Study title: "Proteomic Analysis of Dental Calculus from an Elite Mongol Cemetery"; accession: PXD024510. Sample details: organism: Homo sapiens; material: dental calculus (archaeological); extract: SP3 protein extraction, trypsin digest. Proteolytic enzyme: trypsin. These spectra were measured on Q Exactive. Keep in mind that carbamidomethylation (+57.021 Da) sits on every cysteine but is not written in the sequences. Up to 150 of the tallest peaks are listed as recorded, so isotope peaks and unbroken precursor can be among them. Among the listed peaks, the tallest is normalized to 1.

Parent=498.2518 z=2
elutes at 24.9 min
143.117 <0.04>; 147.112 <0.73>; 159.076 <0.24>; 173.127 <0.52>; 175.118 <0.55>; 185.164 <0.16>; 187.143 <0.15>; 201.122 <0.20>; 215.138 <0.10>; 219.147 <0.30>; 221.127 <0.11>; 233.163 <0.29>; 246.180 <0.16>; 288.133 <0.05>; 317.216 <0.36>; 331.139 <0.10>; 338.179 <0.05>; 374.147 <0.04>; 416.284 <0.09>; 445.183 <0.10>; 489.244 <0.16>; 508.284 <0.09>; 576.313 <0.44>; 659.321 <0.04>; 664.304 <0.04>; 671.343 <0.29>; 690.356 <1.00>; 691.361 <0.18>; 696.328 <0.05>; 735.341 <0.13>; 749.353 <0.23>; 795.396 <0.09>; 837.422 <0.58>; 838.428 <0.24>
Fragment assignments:
m/z 147.112: y(1)
m/z 246.180: y(2)
m/z 317.216: y(3)
m/z 416.284: y(4)
m/z 576.313: y(5)
m/z 690.356: y(6)
m/z 837.422: y(7)
m/z 159.076: b(2)
m/z 288.133: b(3)-18
m/z 489.244: p-18(2+)
m/z 331.139: int(CVA)
m/z 374.147: int(NCV)
m/z 445.183: int(NCVA)
m/z 691.361: y(6) M+1
m/z 838.428: y(7) M+1
Leading candidate: GTFNCVAVK 0.99
Modifications: only the fixed ones | Monoisotopic mass: 994.4906 Da | Precursor mass error: -1.6 ppm | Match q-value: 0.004 | Observed mass: 994.489 Da | Order not fixed by the main ion series: G1-T2